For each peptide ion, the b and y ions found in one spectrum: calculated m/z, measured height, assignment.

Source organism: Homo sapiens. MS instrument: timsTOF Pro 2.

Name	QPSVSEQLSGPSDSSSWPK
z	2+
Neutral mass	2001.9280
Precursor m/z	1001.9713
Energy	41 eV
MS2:
244.166 0.787 y2
313.151 1.000 b3
412.219 0.180 b4
430.245 0.705 y3
499.251 0.197 b5
517.277 0.164 y4
604.309 0.508 y5
628.294 0.410 b6
691.341 0.721 y6
756.352 0.164 b7
869.436 0.164 b8
893.400 0.394 y8
956.468 0.574 b9
990.453 0.180 y9
1047.474 0.213 y10
1134.506 0.164 y11

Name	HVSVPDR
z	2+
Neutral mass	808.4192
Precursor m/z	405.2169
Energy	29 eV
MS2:
237.135 0.391 b2
324.167 0.270 b3
387.199 0.253 y3
486.267 0.276 y4
573.299 1.000 y5
672.367 0.316 y6

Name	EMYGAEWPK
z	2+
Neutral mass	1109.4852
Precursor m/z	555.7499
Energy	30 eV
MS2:
244.166 0.309 y2
261.090 0.127 b2
424.154 0.177 b3
430.245 0.386 y3
481.175 0.141 b4
559.287 0.400 y4
630.325 0.327 y5
687.346 1.000 y6
850.409 0.973 y7